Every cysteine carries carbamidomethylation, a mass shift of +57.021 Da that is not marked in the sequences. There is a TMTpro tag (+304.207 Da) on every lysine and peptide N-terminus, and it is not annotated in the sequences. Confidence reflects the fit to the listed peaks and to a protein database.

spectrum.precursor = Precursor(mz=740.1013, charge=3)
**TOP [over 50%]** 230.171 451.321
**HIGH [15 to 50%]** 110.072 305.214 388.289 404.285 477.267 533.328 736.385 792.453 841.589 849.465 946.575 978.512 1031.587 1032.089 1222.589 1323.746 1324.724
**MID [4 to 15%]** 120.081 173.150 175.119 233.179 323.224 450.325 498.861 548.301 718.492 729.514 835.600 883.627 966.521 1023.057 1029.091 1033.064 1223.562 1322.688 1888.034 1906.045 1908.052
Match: GDASTLEEDLKK, 99%
Modifications: only the fixed ones; Theoretical neutral mass: 2217.2674 Da; Precursor mass error: +6.6 ppm; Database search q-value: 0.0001; Protein match: Triacylglycerol hydrolase DDHD2 (Ddhd2, Q80Y98); Location: 385-396; Taxon: Mus musculus; Precursor neutral mass: 2217.282 Da
Explained peaks: 305.214: intact tag | 451.321: y1 | 477.267: b2 | 498.861: y3++ | 548.301: b3 | 736.385: b5 | 849.465: b6 | 883.627: y2 | 978.512: b7 | 1222.589: b9

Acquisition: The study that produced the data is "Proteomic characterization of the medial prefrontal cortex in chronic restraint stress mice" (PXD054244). Sample organism: Mus musculus. Sample details: material: medial prefrontal cortex. Digestion protease: trypsin. What were the spectra measured on? Orbitrap Fusion Lumos.